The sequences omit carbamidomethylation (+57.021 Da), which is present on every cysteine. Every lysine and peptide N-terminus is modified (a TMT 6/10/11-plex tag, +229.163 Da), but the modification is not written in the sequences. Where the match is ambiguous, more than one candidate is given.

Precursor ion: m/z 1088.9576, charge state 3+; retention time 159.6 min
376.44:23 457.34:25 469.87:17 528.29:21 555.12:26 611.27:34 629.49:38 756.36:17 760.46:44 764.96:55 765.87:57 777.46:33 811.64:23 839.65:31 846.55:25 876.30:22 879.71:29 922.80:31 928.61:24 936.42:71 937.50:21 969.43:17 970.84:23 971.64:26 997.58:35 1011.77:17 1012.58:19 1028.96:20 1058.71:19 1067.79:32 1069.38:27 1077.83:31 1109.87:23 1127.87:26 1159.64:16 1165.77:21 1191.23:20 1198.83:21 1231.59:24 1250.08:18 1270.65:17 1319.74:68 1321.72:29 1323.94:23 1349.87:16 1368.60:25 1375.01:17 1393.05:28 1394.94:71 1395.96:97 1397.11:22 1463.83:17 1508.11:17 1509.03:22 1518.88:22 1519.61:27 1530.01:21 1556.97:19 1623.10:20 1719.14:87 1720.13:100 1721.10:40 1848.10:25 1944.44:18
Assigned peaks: b3 = 457.34 | b4 = 528.29 | b5 = 629.49 | y15²⁺ or a7 = 811.64 | b7 = 839.65 | b16²⁺ or y25³⁺ = 879.71 | y17²⁺ = 928.61 | b17²⁺ = 936.42 | y9 = 1011.77 | b21²⁺ = 1127.87 | y24²⁺ = 1270.65 | b26²⁺ = 1368.60 | y13 = 1394.94 | y27-H2O²⁺ = 1395.96 | y14 = 1508.11 | y16 = 1719.14 | y16 M+1 = 1720.13
Top hit: AGVATPLVGLLTSHPNLPATNPALAEELLR
P(correct): 90%
Mods: only the fixed ones; Chemical formula: C144[13C]4H247N38[15N]O43; Mass error: +2.0 ppm; Intensity explained: 37%; Backbone bonds with an ion: 11 of 29; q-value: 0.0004; Taxon: Paratrimastix pyriformis; Observed mass: 3263.851 Da

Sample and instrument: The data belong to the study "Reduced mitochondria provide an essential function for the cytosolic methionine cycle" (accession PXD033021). The biological material was derived from Paratrimastix pyriformis. Experimental condition: material: cells; tmt channels: differential centrifugation subcellular fractions (LOPIT). The digesting enzyme was trypsin. Precursors were fragmented using CID; instrument: Orbitrap Fusion. The fragment scans are low resolution (about ±0.5 m/z).